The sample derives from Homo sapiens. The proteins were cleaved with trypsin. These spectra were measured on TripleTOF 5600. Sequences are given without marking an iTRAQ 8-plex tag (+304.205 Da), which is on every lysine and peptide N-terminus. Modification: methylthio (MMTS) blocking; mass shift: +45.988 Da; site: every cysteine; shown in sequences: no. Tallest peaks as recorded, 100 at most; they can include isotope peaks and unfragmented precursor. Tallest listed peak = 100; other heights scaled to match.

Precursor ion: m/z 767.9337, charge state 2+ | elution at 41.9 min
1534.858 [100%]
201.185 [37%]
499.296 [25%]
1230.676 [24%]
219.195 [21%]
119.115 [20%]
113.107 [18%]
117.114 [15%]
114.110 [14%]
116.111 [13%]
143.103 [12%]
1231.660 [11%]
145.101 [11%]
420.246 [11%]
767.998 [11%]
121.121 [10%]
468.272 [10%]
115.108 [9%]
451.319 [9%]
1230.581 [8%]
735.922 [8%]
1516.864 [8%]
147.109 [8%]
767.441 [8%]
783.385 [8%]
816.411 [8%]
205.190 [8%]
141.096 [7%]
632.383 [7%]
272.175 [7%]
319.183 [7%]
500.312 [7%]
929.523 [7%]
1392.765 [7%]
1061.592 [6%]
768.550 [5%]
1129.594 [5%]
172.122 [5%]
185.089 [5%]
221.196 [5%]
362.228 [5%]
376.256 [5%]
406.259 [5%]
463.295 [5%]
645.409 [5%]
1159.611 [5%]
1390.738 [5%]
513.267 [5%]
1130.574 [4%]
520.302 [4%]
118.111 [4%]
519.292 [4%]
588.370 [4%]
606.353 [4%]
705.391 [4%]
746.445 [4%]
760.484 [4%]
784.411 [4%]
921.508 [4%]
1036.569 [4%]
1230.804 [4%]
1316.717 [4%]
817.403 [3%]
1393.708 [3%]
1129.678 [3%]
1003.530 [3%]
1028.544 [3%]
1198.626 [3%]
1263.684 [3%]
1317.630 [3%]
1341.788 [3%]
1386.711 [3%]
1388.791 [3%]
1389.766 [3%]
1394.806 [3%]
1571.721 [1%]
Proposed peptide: TTVLAMDQVPR - 0.90
Mass error: +2.4 ppm
Protein match: NAD(P) transhydrogenase, mitochondrial (NNT, Q13423)
Position in protein: 172-182
Organism: Homo sapiens
Order not shown by the fragments: V3-L4, A5-D7, Q8-V9, P10-R11
Fragment assignments: 113.107 is tag reporter | 114.110 is tag reporter | 115.108 is tag reporter | 116.111 is tag reporter | 117.114 is tag reporter | 118.111 is tag reporter | 119.115 is tag reporter | 121.121 is tag reporter | 272.175 is y2 | 406.259 is b1 | 499.296 is y4 | 588.370 is b3-H2O | 816.411 is y7 | 1028.544 is y9 | 1036.569 is b7 | 1129.594 is y10 | 1263.684 is b9 | 1534.858 is precursor